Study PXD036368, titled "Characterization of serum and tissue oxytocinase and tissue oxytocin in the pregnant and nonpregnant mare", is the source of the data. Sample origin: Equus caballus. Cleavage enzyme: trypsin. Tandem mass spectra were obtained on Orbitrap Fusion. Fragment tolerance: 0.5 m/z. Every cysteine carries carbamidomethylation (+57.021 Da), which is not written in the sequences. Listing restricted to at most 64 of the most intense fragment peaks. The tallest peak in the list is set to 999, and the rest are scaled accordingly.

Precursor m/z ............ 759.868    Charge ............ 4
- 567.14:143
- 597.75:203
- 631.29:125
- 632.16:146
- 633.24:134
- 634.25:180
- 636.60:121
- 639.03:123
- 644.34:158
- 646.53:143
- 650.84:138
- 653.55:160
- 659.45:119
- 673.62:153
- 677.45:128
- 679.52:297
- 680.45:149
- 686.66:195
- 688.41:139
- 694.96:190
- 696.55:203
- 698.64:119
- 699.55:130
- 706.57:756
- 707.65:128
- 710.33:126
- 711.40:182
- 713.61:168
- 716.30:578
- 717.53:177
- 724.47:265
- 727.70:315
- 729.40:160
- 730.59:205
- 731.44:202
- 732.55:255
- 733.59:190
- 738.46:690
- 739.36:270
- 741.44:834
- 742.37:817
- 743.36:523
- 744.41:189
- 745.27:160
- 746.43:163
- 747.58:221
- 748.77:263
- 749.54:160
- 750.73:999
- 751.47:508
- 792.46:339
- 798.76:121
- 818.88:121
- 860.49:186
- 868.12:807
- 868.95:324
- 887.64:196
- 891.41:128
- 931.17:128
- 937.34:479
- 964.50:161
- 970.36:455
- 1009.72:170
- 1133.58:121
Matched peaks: [(792.46, "y6"), (891.41, "y7"), (937.34, "y24+++"), (970.36, "y25+++"), (706.57, "b13++"), (1009.72, "b18++"), (716.30, "b19+++"), (868.12, "b23+++"), (1133.58, "y9 or y19++")]
Ranking:
- KVMVIVTDGESHDNHQLNQVIQDCEK (confidence 99%)
Chemical formula: C126H206N38O45S2
Calculated mass: 3035.4441 Da
Cleavages seen: 7 of 25
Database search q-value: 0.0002
Taxon: Equus caballus